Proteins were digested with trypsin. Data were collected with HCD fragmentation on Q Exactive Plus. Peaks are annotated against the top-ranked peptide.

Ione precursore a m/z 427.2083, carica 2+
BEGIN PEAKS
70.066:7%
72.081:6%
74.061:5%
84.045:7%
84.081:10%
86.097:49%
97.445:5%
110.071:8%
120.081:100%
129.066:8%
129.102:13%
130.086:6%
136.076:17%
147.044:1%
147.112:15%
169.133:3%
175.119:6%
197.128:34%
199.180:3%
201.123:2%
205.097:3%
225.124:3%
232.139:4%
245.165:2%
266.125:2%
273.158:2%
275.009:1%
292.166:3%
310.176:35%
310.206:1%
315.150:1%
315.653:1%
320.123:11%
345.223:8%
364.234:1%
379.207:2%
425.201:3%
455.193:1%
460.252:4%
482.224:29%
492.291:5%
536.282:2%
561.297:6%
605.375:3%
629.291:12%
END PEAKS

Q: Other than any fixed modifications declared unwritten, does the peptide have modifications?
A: Yes, this peptide has cyclisation to pyroglutamate on the N-terminus.

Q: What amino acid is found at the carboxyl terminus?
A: Residue: lysine (K).

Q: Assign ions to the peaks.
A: 84.045: a1, 84.081: imm(K-NH3), 86.097: imm(L/I), 120.081: imm(F), 129.102: y1-H2O, 130.086: y1-NH3, 136.076: imm(Y), 147.112: y1, 197.128: a2, 205.097: FG internal, 225.124: b2, 292.166: y2-H2O, 310.176: y2, 315.150: y5^2+, 320.123: FGD internal, 425.201: y3, 482.224: y4, 629.291: y5

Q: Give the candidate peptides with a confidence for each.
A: [-17.0265]-QIFGDYK
P(correct): 99%

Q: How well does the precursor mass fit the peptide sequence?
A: Against the calculated m/z of 427.2082, the error is +0.3 ppm.